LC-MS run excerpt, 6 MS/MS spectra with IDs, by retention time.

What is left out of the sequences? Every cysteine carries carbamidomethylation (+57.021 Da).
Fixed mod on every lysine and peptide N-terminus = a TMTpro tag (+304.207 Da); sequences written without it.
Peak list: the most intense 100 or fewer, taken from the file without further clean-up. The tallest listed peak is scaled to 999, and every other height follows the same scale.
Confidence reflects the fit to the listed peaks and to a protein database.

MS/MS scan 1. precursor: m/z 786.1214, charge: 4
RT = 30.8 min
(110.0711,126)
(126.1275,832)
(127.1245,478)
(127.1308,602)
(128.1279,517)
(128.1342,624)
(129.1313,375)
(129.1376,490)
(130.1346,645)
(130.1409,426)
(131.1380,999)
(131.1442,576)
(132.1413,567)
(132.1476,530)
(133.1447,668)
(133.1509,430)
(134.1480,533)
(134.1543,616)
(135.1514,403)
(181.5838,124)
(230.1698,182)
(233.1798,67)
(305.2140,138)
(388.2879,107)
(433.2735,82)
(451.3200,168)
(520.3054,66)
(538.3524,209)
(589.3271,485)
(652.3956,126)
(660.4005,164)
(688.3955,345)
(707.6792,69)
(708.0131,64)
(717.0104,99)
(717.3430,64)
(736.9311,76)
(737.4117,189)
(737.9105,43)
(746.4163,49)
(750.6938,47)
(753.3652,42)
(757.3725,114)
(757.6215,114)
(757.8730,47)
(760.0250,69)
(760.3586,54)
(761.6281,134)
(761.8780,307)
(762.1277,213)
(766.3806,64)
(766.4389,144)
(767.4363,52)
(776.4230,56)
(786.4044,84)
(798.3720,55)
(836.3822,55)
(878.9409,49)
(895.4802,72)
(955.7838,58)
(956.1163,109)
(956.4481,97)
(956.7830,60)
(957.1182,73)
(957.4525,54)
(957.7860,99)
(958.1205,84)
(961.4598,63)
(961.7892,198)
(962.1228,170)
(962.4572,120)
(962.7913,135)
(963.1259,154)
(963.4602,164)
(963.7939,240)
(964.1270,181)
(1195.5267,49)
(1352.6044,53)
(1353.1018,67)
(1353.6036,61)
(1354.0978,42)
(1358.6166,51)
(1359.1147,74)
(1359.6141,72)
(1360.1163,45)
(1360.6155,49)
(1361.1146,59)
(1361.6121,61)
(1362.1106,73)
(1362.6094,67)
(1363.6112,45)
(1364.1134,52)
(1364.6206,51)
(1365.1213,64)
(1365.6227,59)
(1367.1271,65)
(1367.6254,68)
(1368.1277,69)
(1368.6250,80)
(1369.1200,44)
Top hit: NREGCCNKEES[+79.9663]GHENNSK (prob. 99%)
Modified residues: phosphorylation on S11
Precursor error: -0.7 ppm
Bond coverage: 7 of 17
Order not fixed by the main ion series: N1-N7, K8-E9, E10-H13
Ions assigned:
131.1380 reporter
126.1275 reporter
133.1447 reporter
130.1346 reporter
128.1342 reporter
134.1543 reporter
127.1308 reporter
131.1442 reporter
132.1413 reporter
134.1480 reporter
132.1476 reporter
128.1279 reporter
129.1376 reporter
127.1245 reporter
133.1509 reporter
130.1409 reporter
135.1514 reporter
129.1313 reporter
761.8780 p-H3PO4 4+ isotope
762.1277 p-H3PO4 4+ 2nd isotope
538.3524 y2
451.3200 y1
766.4389 y4
305.2140 whole tag
761.6281 p-H3PO4 4+
652.3956 y3
110.0711 immonium H
895.4802 y5
767.4363 y4 isotope
878.9409 b9 2+
1195.5267 b7

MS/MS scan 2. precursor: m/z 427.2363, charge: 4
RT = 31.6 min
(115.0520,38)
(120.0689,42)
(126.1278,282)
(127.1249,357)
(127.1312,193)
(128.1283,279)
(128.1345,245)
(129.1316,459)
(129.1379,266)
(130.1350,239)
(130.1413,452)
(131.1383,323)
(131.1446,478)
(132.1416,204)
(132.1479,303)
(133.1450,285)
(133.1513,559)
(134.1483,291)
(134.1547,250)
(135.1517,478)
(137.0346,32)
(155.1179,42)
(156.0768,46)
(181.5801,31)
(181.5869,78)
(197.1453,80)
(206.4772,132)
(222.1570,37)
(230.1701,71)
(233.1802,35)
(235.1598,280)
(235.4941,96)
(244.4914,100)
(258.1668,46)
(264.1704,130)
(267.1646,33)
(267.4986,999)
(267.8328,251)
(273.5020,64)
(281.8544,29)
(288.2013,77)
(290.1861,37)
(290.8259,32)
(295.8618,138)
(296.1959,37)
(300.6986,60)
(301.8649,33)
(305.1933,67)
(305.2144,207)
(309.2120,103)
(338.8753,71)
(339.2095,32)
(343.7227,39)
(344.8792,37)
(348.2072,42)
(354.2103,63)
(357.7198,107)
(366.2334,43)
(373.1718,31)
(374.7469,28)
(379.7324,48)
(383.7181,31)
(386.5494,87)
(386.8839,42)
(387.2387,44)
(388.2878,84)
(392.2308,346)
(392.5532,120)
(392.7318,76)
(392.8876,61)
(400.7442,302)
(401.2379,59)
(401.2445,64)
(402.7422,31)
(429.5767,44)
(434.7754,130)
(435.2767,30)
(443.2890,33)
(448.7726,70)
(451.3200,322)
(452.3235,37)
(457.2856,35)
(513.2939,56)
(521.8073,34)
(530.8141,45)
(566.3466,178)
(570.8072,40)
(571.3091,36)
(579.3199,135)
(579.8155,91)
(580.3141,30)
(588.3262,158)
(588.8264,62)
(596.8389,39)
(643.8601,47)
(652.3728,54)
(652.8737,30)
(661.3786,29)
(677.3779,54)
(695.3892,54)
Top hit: RRNS[+79.9663]LEDK (prob. 99%)
Modified residues: phosphorylation on S4
Precursor error: -0.5 ppm
Bond coverage: 5 of 7
Order not fixed by the main ion series: R1-R2, S4-L5
Ions assigned:
133.1513 reporter
131.1446 reporter
135.1517 reporter
129.1316 reporter
130.1413 reporter
127.1249 reporter
131.1383 reporter
451.3200 y1
132.1479 reporter
400.7442 b4-H3PO4 2+
134.1483 reporter
133.1450 reporter
126.1278 reporter
128.1283 reporter
129.1379 reporter
134.1547 reporter
128.1345 reporter
130.1350 reporter
305.2144 whole tag
132.1416 reporter
127.1312 reporter
566.3466 y2
579.3199 b7-H3PO4 2+
206.4772 b2 3+
357.7198 b3-NH3 2+
309.2120 b2 2+
244.4914 b3 3+
401.2445 b4-H3PO4 2+ isotope
300.6986 b2-NH3 2+
677.3779 y3-H2O
695.3892 y3
366.2334 b3 2+
452.3235 y1 isotope
457.2856 b5-H3PO4 2+
521.8073 b6-H3PO4 2+
402.7422 p-H3PO4 4+

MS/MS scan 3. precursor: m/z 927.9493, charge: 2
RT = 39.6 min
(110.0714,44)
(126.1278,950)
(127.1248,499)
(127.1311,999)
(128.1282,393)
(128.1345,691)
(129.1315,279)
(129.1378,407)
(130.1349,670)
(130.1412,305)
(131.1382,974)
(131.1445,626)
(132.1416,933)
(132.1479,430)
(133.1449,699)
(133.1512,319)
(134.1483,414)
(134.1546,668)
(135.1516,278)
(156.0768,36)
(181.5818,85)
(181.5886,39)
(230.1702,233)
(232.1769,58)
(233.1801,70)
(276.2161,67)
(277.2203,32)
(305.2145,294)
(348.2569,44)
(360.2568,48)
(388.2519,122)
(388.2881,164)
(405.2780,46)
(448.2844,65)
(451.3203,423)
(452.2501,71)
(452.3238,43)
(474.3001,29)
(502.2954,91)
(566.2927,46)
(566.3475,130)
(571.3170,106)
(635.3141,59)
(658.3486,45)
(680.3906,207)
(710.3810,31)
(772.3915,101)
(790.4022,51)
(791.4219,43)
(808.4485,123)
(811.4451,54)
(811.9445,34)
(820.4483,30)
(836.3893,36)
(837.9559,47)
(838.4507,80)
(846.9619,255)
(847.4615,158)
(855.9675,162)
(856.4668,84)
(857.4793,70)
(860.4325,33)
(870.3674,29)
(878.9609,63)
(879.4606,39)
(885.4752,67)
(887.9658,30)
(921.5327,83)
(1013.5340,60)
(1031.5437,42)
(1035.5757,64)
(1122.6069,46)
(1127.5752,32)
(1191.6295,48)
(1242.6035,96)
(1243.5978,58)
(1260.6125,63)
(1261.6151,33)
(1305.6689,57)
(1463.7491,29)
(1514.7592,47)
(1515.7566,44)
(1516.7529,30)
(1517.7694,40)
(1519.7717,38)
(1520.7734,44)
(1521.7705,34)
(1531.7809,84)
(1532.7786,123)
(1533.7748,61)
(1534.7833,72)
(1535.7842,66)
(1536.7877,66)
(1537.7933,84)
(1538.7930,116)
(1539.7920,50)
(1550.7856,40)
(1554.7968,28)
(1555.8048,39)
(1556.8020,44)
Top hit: M[+15.9949]NS[+79.9663]SNLQNDK (prob. 98%)
Modified residues: oxidation on M1 and phosphorylation on S3
Precursor error: +0.0 ppm
Bond coverage: 9 of 9
Order not fixed by the main ion series: none
Ions assigned:
127.1311 reporter
131.1382 reporter
126.1278 reporter
132.1416 reporter
133.1449 reporter
128.1345 reporter
130.1349 reporter
134.1546 reporter
131.1445 reporter
127.1248 reporter
132.1479 reporter
451.3203 y1
134.1483 reporter
129.1378 reporter
128.1282 reporter
133.1512 reporter
130.1412 reporter
305.2145 whole tag
129.1315 reporter
135.1516 reporter
680.3906 y3
566.3475 y2
808.4485 y4
502.2954 b2-CH4SO
921.5327 y5
452.2501 b1
1035.5757 y6
878.9609 p-H3PO4 2+
635.3141 b3-H3PO4
1305.6689 y9-H3PO4
1191.6295 y8-H3PO4
566.2927 b2
1122.6069 y7
452.3238 y1 isotope
791.4219 y4-NH3
879.4606 p-H3PO4 2+ isotope
836.3893 b5-H3PO4
870.3674 b5-CH4SO

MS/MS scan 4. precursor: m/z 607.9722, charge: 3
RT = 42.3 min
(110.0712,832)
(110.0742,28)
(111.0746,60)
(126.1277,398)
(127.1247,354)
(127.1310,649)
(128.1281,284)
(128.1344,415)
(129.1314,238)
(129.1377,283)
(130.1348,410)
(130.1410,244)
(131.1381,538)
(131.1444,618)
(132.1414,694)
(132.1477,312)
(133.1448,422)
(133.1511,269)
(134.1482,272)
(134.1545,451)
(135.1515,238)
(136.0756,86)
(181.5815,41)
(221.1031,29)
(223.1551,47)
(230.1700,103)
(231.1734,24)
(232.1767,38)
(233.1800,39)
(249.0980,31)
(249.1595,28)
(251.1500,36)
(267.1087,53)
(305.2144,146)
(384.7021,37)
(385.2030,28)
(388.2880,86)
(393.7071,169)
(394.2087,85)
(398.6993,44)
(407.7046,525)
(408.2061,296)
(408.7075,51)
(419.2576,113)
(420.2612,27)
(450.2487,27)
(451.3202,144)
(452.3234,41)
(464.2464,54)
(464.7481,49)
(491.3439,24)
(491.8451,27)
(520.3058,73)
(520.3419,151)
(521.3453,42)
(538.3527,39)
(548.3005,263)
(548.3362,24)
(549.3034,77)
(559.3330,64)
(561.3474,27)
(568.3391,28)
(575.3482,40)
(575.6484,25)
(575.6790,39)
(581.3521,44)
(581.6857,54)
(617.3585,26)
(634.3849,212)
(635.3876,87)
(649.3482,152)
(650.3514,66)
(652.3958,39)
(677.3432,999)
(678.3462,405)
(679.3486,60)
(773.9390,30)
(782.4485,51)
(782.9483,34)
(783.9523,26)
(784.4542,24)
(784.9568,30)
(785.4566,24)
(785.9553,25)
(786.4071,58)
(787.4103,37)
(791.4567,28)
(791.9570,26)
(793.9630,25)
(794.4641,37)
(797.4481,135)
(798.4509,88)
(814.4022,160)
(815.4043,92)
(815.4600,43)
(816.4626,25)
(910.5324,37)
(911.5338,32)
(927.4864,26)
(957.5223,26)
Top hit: NEEHLYNS[+79.9663]K (prob. 99%)
Modified residues: phosphorylation on S8
Precursor error: -0.4 ppm
Bond coverage: 6 of 8
Order not fixed by the main ion series: Y6-S8
Ions assigned:
677.3432 b3
110.0712 immonium H
132.1414 reporter
127.1310 reporter
131.1444 reporter
131.1381 reporter
407.7046 b4 2+
134.1545 reporter
133.1448 reporter
128.1344 reporter
130.1348 reporter
678.3462 b3 isotope
126.1277 reporter
127.1247 reporter
132.1477 reporter
408.2061 b4 2+ isotope
128.1281 reporter
129.1377 reporter
134.1482 reporter
133.1511 reporter
548.3005 b2
130.1410 reporter
135.1515 reporter
129.1314 reporter
634.3849 y3-H3PO4
814.4022 b4
649.3482 a3
520.3419 y2-H3PO4
305.2144 whole tag
451.3202 y1
797.4481 y4-H3PO4
419.2576 b1
815.4043 b4 isotope
798.4509 y4-H3PO4 isotope
635.3876 y3-H3PO4 isotope
136.0756 immonium Y
549.3034 b2 isotope
520.3058 a2
650.3514 a3 isotope
111.0746 immonium H isotope
679.3486 b3 2nd isotope
786.4071 a4
464.2464 b5 2+
267.1087 int(EH)
408.7075 b4 2+ 2nd isotope
464.7481 b5 2+ isotope
223.1551 int(HL-CO)
398.6993 b4-H2O 2+
521.3453 y2-H3PO4 isotope
452.3234 y1 isotope
787.4103 a4 isotope
910.5324 y5-H3PO4
251.1500 int(HL)
911.5338 y5-H3PO4 isotope
249.0980 int(EH-H2O)
420.2612 b1 isotope
927.4864 b5

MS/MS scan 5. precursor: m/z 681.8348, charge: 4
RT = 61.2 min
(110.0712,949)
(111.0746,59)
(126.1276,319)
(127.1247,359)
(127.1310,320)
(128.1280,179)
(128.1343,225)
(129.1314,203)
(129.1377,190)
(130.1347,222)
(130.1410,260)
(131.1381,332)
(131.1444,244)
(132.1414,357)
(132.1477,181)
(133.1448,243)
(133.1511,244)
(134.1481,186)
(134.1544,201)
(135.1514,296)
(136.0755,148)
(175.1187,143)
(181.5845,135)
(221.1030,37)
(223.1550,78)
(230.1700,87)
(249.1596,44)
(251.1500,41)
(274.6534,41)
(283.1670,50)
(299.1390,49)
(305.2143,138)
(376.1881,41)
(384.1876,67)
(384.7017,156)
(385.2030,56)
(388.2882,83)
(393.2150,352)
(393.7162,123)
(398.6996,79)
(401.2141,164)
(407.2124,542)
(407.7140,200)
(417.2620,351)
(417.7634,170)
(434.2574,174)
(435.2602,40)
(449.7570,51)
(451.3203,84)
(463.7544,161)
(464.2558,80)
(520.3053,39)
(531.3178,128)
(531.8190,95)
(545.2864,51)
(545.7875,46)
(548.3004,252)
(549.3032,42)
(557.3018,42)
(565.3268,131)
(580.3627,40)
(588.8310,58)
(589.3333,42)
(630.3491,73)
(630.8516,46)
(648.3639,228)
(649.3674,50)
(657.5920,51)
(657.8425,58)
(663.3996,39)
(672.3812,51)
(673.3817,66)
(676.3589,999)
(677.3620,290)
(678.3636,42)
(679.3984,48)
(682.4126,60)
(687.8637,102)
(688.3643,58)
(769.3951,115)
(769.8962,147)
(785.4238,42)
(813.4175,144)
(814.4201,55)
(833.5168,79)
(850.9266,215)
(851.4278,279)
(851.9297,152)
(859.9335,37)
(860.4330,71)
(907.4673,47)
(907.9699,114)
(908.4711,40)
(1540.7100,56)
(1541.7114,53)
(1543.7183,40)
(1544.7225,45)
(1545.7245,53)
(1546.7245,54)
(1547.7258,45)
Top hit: ENQHIYYDT[+79.9663]DLDKPER (prob. 99%)
Modified residues: phosphorylation on T9
Precursor error: +0.4 ppm
Bond coverage: 11 of 15
Order not fixed by the main ion series: Y7-T9, L11-D12, P14-E15
Ions assigned:
676.3589 b3
110.0712 immonium H
407.2124 b4 2+
127.1247 reporter
132.1414 reporter
417.2620 y4 2+
131.1381 reporter
127.1310 reporter
126.1276 reporter
135.1514 reporter
677.3620 b3 isotope
851.4278 y11-H3PO4 2+ isotope
130.1410 reporter
548.3004 b2
131.1444 reporter
133.1511 reporter
133.1448 reporter
648.3639 a3
128.1343 reporter
130.1347 reporter
850.9266 y11-H3PO4 2+
129.1314 reporter
134.1544 reporter
407.7140 b4 2+ isotope
129.1377 reporter
134.1481 reporter
132.1477 reporter
128.1280 reporter
434.2574 b1
417.7634 y4 2+ isotope
401.2141 y3
463.7544 b5 2+
851.9297 y11-H3PO4 2+ 2nd isotope
136.0755 immonium Y
769.8962 y10-H3PO4 2+ isotope
813.4175 b4
175.1187 y1
305.2143 whole tag
531.3178 y6 2+
769.3951 y10-H3PO4 2+
687.8637 y9-H3PO4 2+
531.8190 y6 2+ isotope
464.2558 b5 2+ isotope
398.6996 b4-NH3 2+
833.5168 y4
223.1550 int(HI-CO)
630.3491 y8-H3PO4 2+
384.1876 y3-NH3
111.0746 immonium H isotope
688.3643 y9-H3PO4 2+ isotope
588.8310 y7 2+
814.4201 b4 isotope
545.2864 b6 2+
649.3674 a3 isotope
907.4673 y12-H3PO4 2+
545.7875 b6 2+ isotope
630.8516 y8-H3PO4 2+ isotope
785.4238 a4
589.3333 y7 2+ isotope
549.3032 b2 isotope
678.3636 b3 2nd isotope
251.1500 int(HI)
435.2602 b1 isotope
520.3053 a2

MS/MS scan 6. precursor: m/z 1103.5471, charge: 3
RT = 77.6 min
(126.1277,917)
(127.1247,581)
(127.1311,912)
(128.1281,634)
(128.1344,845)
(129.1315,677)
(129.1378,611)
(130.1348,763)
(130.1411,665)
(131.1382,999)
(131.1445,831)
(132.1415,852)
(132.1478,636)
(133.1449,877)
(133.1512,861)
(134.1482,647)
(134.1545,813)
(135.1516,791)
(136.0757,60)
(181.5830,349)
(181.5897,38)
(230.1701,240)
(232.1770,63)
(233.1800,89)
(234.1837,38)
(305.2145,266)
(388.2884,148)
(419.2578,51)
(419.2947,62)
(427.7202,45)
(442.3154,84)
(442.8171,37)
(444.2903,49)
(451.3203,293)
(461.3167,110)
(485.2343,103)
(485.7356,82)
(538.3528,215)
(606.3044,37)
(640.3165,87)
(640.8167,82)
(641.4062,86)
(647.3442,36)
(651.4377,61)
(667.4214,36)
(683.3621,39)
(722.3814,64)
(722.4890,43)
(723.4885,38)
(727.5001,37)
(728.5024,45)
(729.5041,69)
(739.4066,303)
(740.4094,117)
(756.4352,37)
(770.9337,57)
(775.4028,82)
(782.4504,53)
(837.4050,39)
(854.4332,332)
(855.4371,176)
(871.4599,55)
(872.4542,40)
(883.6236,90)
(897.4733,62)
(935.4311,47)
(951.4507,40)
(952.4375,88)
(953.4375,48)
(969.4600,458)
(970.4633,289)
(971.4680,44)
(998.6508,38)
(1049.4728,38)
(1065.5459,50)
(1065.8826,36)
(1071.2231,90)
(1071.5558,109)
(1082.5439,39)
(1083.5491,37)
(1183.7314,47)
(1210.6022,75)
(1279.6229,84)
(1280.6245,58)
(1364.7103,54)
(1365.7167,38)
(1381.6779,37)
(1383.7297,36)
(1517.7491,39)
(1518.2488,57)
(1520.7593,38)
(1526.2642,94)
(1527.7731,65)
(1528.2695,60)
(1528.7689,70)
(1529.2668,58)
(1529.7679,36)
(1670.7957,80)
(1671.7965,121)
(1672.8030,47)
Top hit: RYDDDIQS[+79.9663]IYDNNEGQDKK (prob. 99%)
Modified residues: phosphorylation on S8
Precursor error: +0.5 ppm
Bond coverage: 11 of 18
Order not fixed by the main ion series: Y2-D3, S8-D11, N12-E14, G15-Q16
Ions assigned:
131.1382 reporter
126.1277 reporter
127.1311 reporter
133.1449 reporter
133.1512 reporter
132.1415 reporter
128.1344 reporter
131.1445 reporter
134.1545 reporter
135.1516 reporter
130.1348 reporter
129.1315 reporter
130.1411 reporter
134.1482 reporter
132.1478 reporter
128.1281 reporter
129.1378 reporter
127.1247 reporter
969.4600 b5
854.4332 b4
739.4066 b3
451.3203 y1
970.4633 b5 isotope
305.2145 whole tag
855.4371 b4 isotope
1671.7965 b11-H3PO4 isotope
740.4094 b3 isotope
461.3167 b1
485.2343 b5 2+
883.6236 y2
952.4375 b5-NH3
640.3165 b8-H3PO4 2+
442.3154 y2 2+
1279.6229 b8-H3PO4
485.7356 b5 2+ isotope
640.8167 b8-H3PO4 2+ isotope
1670.7957 b11-H3PO4
1210.6022 b7
722.3814 b3-NH3
136.0757 immonium Y
1280.6245 b8-H3PO4 isotope
770.9337 y8 2+
953.4375 b5-NH3 isotope
1672.8030 b11-H3PO4 2nd isotope
1183.7314 y5
427.7202 b4 2+
971.4680 b5 2nd isotope
951.4507 b5-H2O
837.4050 b4-NH3
1082.5439 b6
998.6508 y3
1083.5491 b6 isotope
442.8171 y2 2+ isotope

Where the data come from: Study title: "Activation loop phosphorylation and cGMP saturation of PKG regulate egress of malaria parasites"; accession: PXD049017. The sample is from Plasmodium falciparum 3D7. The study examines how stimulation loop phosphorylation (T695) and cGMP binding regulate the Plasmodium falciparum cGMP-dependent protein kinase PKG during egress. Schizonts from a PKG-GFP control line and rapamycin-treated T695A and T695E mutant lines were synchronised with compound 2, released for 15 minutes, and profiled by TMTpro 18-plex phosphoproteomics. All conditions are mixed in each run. The sample: strain: 3D7; material: schizonts; treatment: compound 2 for 2 h then washout for 15 min; extract: phosphopeptides (SMOAC TiO2 and Fe-NTA), high pH reversed-phase fraction; tmt mix: PKG-GFP control, pkg T695A and pkg T695E lines (rapamycin treated), 3 biological x 2 technical replicates; fraction: 4. Protein digestion was performed with trypsin. MS2 spectra: HCD, acquired on Orbitrap Eclipse.